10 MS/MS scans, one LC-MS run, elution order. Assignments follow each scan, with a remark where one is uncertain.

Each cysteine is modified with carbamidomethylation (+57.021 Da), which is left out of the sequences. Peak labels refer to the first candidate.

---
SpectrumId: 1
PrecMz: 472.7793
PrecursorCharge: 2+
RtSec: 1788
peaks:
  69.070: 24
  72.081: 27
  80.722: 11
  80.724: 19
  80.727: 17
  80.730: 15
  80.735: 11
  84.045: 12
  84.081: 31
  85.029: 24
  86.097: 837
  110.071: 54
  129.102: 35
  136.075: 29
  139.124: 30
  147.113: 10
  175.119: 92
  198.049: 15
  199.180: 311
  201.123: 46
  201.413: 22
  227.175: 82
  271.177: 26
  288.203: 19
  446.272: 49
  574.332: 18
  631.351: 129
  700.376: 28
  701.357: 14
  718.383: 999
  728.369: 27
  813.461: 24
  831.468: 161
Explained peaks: 84.05 = imm(Q-NH3); 86.10 = imm(L/I); 175.12 = y(1); 199.18 = a(2); 201.12 = int(LS); 227.18 = b(2); 271.18 = y(2)-NH3; 288.20 = y(2); 446.27 = y(4); 574.33 = y(5); 631.35 = y(6); 700.38 = y(7)-H2O; 701.36 = y(7)-NH3; 718.38 = y(7); 813.46 = y(8)-H2O; 831.47 = y(8)
Interpretation: ILSGQSAIR [confident]
Precursor error: -1.1 ppm
Residues the ladder does not order: S6-A7

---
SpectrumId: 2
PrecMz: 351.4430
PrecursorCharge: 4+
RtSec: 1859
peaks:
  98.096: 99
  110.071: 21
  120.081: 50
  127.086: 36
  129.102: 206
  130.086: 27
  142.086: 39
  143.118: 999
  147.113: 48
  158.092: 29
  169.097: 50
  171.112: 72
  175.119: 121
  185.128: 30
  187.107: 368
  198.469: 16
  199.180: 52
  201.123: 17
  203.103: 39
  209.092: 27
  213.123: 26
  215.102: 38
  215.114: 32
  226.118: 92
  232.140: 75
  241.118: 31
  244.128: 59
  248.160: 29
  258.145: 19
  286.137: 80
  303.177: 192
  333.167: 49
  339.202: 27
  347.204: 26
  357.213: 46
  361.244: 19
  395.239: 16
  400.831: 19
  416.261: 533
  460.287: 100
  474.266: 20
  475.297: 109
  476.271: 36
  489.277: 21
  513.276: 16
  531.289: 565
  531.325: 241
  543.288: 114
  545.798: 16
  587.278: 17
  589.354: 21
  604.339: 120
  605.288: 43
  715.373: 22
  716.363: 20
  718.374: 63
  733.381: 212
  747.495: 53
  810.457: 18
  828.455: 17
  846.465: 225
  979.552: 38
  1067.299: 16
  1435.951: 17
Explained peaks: 129.10 = y(1)-H2O; 130.09 = y(1)-NH3; 147.11 = y(1); 187.11 = a(2); 215.10 = b(2); 357.21 = int(DKL); 475.30 = y(4); 604.34 = y(5); 715.37 = y(6)-H2O; 733.38 = y(6); 828.46 = y(7)-H2O; 846.47 = y(7)
Interpretation: VDVDKLEETARK [confident]
Precursor error: -2.5 ppm
Residues the ladder does not order: V1-D2, V3-K5, T9-R11

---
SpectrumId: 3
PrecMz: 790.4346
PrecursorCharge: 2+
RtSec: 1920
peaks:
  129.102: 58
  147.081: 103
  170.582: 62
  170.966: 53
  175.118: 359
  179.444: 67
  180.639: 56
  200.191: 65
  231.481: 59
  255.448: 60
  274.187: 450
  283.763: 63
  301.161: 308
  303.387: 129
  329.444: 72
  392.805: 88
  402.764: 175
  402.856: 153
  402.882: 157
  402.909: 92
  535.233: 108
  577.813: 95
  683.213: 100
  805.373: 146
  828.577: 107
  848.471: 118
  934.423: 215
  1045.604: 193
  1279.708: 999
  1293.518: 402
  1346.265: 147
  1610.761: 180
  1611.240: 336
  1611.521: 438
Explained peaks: 175.12 = y(1); 301.16 = b(3); 848.47 = b(8); 1045.60 = y(9); 1279.71 = y(11)
Interpretation: SGRPHTVLTQINTR [fairly confident]
Precursor error: -2.8 ppm
Residues the ladder does not order: S1-R3, P4-H5, T6-L8, T9-T13

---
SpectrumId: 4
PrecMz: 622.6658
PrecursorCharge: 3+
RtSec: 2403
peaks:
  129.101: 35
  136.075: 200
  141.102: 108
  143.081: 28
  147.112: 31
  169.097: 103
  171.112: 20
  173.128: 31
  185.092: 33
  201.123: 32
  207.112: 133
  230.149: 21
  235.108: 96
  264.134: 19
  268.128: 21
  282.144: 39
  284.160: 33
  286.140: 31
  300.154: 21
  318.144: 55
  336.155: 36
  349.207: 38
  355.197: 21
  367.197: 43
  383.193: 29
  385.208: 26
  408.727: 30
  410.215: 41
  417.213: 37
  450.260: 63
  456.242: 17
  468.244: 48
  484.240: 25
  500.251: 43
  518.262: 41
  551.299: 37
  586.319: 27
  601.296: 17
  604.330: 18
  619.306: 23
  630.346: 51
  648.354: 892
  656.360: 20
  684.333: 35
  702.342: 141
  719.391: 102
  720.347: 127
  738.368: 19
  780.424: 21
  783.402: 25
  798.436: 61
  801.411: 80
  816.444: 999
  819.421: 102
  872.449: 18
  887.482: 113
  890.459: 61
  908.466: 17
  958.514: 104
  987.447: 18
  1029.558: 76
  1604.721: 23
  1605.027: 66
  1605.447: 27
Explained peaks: 129.10 = y(1)-H2O; 136.08 = imm(Y); 141.10 = int(AP-CO); 143.08 = int(AA); 147.11 = y(1); 169.10 = int(AP); 171.11 = int(VA); 173.13 = int(TV-CO); 201.12 = int(TV); 207.11 = a(2); 230.15 = y(2)-H2O; 235.11 = b(2); 282.14 = int(PTT-H2O); 300.15 = int(PTT); 318.14 = b(3)-H2O; 336.16 = b(3); 349.21 = y(3); 367.20 = int(PAPT); 408.73 = y(8)++; 417.21 = b(4)-H2O; 450.26 = y(4); 468.24 = int(PAPTT); 518.26 = b(5)-H2O; 551.30 = y(5); 619.31 = b(6)-H2O; 630.35 = y(6)-H2O; 648.35 = y(6); 719.39 = y(7); 720.35 = b(7)-H2O; 738.37 = b(7); 798.44 = y(8)-H2O; 816.44 = y(8); 819.42 = b(8)-H2O; 887.48 = y(9); 890.46 = b(9)-H2O; 908.47 = b(9); 958.51 = y(10); 1029.56 = y(11)
Interpretation: YATVTTTVAAAPAPTTTTK [confident]
Precursor error: -1.4 ppm
Residues the ladder does not order: Y1-A2, V4-T7

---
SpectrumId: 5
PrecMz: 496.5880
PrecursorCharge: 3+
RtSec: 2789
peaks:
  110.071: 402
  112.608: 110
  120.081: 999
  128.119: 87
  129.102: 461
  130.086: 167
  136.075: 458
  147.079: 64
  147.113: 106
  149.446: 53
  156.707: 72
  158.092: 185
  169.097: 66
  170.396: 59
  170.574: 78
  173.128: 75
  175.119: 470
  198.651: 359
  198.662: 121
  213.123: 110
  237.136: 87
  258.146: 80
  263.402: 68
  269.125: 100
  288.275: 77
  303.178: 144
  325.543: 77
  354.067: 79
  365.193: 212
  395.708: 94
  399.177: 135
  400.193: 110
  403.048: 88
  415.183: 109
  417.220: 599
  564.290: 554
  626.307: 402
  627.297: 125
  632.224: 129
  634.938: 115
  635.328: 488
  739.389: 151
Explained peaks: 110.07 = imm(H); 120.08 = imm(F); 158.09 = y(1)-NH3; 175.12 = y(1); 303.18 = y(2); 365.19 = b(3); 399.18 = int(NHF); 400.19 = y(3)-NH3; 417.22 = y(3); 564.29 = y(4); 626.31 = b(5); 635.33 = y(5); 739.39 = b(6)
Interpretation: LNHFNINAFNQR [confident]
Precursor error: -0.5 ppm
Residues the ladder does not order: L1-H3, F4-N5

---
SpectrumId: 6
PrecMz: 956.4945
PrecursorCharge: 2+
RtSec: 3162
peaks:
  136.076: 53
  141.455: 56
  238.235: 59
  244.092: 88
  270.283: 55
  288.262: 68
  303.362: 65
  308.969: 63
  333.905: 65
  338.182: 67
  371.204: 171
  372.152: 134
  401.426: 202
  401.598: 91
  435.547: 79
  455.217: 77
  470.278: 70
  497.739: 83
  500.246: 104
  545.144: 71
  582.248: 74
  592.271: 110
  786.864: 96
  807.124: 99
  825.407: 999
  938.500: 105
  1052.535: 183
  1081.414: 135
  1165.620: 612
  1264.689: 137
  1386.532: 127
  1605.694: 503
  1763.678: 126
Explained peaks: 136.08 = imm(Y); 244.09 = int(DQ); 371.20 = y(3); 372.15 = int(DQQ); 500.25 = y(4); 592.27 = int(PEVEH); 825.41 = y(7); 938.50 = y(8); 1052.54 = y(9); 1165.62 = y(10); 1264.69 = y(11)
Interpretation: IDQQYVLNIPEVEHSK [fairly confident]
Precursor error: +0.3 ppm
Residues the ladder does not order: I1-Y5, P10-V12, H14-K16

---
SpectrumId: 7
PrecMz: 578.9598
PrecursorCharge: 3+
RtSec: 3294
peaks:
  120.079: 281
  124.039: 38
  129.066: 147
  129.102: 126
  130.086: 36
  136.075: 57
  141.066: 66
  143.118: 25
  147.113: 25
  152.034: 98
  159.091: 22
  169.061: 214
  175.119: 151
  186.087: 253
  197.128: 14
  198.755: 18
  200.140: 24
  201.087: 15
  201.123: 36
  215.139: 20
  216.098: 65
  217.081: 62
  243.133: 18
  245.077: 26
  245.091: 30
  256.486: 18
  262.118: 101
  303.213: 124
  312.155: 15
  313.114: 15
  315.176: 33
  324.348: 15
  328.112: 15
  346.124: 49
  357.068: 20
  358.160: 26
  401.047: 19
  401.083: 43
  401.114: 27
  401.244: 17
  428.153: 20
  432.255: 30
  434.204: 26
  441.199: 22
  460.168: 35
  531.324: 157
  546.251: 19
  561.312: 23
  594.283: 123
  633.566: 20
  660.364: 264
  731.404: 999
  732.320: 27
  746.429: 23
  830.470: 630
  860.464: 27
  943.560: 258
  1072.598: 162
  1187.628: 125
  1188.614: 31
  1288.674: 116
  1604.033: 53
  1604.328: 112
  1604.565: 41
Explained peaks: 120.08 = imm(F); 169.06 = b(2)-NH3; 175.12 = y(1); 186.09 = b(2); 201.09 = int(AE); 215.14 = int(EL-CO); 216.10 = int(NT); 217.08 = int(TD); 243.13 = int(EL); 245.08 = int(DE); 262.12 = int(FN); 303.21 = y(2); 328.11 = int(TDE-H2O); 346.12 = int(TDE); 358.16 = int(DEL); 432.26 = y(3); 460.17 = int(NTDE); 531.32 = y(4); 660.36 = y(5); 731.40 = y(6); 830.47 = y(7); 943.56 = y(8); 1072.60 = y(9); 1187.63 = y(10); 1288.67 = y(11)
Interpretation: GQFNTDELVAEVEKR [confident]
Precursor error: -0.5 ppm
Residues the ladder does not order: G1-Q2, F3-N4

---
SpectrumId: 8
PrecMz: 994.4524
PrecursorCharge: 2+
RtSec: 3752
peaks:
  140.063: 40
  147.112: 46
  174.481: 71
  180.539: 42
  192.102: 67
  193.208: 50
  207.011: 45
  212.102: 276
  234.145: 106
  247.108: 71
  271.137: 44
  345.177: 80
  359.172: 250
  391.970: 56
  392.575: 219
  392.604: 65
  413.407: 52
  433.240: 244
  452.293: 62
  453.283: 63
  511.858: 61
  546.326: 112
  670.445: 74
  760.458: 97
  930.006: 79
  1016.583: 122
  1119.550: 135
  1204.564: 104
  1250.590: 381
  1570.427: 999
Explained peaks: 147.11 = y(1); 234.15 = y(2); 247.11 = b(2)-H2O; 345.18 = y(3)-NH3; 359.17 = int(PNF); 433.24 = y(4); 546.33 = y(5); 760.46 = y(7); 1119.55 = y(10); 1250.59 = y(11)
Interpretation: YTDPNFMEDDTLLAQSK [fairly confident]
Precursor error: +1.1 ppm
Residues the ladder does not order: Y1-F6, E8-D10, T11-L12, A14-Q15

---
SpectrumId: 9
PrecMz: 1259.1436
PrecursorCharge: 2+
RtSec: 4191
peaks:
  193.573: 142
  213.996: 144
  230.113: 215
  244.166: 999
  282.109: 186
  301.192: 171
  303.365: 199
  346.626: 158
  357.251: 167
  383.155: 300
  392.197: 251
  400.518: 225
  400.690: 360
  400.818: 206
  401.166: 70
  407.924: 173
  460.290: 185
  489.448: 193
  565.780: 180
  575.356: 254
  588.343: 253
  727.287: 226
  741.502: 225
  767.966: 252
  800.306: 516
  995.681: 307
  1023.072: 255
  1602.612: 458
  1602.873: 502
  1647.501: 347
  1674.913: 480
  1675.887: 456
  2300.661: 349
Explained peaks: 230.11 = b(2); 244.17 = y(2); 357.25 = y(3); 401.17 = int(PSDT); 575.36 = y(5); 727.29 = b(7)-NH3; 1674.91 = y(17)
Interpretation: QTNPSDTVGSLDLGGASTQIAFIPK [tentative]

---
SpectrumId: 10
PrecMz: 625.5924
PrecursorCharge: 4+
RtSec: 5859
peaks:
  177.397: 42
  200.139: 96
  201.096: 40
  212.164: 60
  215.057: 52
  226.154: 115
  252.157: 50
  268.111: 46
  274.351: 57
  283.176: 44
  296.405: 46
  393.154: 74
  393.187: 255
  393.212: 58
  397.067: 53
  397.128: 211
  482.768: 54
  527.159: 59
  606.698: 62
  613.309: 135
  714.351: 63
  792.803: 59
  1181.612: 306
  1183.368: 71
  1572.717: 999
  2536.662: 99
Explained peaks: 200.14 = a(2); 613.31 = y(5); 714.35 = y(6); 1181.61 = y(10)
Interpretation: NLNEINKIPGPKPWALTFSFGR [tentative]

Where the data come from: Organism of origin: Schistosoma mansoni. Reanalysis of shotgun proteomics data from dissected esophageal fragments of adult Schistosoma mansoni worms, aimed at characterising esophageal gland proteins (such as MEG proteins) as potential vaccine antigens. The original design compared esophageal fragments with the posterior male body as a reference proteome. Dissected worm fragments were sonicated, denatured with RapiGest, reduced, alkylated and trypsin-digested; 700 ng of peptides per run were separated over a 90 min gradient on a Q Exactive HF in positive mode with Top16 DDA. Proteolytic enzyme: trypsin. Instrument | Q Exactive HF.